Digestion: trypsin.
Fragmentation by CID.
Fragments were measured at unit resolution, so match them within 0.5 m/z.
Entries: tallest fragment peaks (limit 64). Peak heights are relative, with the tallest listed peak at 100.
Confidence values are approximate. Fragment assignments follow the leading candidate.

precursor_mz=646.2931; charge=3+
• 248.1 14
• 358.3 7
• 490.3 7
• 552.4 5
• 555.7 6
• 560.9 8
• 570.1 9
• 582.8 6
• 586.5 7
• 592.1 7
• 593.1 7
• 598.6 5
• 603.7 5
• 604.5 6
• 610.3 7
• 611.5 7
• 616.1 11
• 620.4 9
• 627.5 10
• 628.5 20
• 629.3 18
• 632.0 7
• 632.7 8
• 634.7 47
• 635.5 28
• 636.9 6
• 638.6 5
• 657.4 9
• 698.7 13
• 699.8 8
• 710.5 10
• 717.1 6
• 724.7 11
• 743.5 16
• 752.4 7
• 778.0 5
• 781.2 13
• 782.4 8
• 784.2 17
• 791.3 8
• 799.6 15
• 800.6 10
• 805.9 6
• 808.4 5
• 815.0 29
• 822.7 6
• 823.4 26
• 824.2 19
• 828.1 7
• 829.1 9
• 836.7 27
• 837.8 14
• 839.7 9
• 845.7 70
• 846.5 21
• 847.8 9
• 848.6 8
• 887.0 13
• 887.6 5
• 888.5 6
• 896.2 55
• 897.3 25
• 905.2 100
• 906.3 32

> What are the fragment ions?
248.1  y2+
490.3  y4+
570.1  b9++
620.4  b10++
627.5  y5+
698.7  y6+
724.7  b12++
743.5  y13++
781.2  b13++
799.6  y7+
800.6  y7+ M+1
823.4  y14++
836.7  b14-H2O++
845.7  b14++
896.2  b15++
905.2  y15++

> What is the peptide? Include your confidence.
#1 KYC(cam)STC(cam)NSHTAHLETK, very high, 99%

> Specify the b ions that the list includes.
b9, b10, b12, b13, b14 and b15.

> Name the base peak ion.
The identity of the m/z 905.2 peak is y15++: the last 15 residues (YCSTCNSHTAHLETK), charge 2+.

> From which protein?
Large ribosomal subunit protein bL33B (rpmGB, Q06798), residues 34 to 49.

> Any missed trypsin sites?
1, after K1.